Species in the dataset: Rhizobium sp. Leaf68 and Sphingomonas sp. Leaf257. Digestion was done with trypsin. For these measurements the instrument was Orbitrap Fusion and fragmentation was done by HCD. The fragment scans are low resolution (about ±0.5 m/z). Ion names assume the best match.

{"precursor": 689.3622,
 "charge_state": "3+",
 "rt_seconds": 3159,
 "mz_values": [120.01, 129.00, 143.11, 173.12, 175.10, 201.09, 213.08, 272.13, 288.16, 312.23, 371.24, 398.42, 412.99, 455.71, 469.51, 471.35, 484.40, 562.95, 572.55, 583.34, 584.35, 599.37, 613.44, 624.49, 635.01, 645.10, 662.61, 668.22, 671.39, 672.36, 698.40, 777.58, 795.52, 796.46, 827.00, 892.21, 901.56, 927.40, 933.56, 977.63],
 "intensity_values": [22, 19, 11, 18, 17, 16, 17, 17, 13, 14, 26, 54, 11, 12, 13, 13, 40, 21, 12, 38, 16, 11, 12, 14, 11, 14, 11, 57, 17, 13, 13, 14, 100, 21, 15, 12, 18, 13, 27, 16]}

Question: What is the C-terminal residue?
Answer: Residue: arginine (R).

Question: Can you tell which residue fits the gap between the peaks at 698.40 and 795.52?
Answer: The separation is 97.12, consistent with proline (P) at residue mass 97.05.

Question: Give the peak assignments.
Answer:
175.10 → y1
272.13 → y2
371.24 → y3
484.40 → y4
583.34 → y5
698.40 → y6
795.52 → y7
398.42 → y7++
933.56 → y17++
201.09 → b2
599.37 → b5
562.95 → b11++
173.12 → a2
584.35 → y5 iso1
796.46 → y7 iso1

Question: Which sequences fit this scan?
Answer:
  VTIERPNGAEGM[Oxidation]PDVIVPR 0.99

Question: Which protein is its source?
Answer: Beta sliding clamp (dnaN, A0ABU5LNB3, Sphingomonas sanguinis), residues 184 to 202.

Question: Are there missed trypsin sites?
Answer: Missed cleavages: none.

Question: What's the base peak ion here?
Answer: m/z: 795.52 | Ion: y7 | Description: the last 7 residues (PDVIVPR), charge 1+

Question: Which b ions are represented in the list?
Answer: b2, b5 and b11.